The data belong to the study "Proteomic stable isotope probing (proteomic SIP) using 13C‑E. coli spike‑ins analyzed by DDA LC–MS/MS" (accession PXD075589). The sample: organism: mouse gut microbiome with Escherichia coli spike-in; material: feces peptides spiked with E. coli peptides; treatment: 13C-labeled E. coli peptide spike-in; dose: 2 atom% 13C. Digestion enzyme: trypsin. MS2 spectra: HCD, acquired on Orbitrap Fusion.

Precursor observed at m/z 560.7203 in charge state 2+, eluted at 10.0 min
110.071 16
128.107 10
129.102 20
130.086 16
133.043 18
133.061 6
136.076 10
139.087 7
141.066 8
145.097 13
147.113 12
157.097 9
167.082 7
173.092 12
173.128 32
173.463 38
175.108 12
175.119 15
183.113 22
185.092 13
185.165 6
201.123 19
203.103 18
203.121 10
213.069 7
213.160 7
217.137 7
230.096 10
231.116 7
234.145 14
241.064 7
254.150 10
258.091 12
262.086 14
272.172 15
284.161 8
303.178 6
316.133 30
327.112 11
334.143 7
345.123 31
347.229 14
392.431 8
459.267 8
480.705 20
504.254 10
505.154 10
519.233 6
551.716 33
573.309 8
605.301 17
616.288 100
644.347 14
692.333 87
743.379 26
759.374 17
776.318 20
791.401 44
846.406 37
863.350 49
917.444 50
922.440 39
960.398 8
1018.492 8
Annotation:
- a1, 133.043
- y1, 175.119
- a2, 230.096
- b2, 258.091
- y2, 272.172
- b3-H2O, 327.112
- b3, 345.123
- y8 2+, 480.705
- b4, 505.154
- y4, 519.233
- precursor-H2O 2+, 551.716
- y5, 616.288
- y6, 776.318
- y7, 863.350
- y8, 960.398
Peptide candidates:
1. C[Carbamidomethyl]PSC[Carbamidomethyl]PSC[Carbamidomethyl]PR | 99%
Modifications: carbamidomethylation on C1, carbamidomethylation on C4 and carbamidomethylation on C7
Elemental formula: C42H69N15O15S3
Backbone bonds with an ion: 7 of 8
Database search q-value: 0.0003
Order not shown by the fragments: S6-C7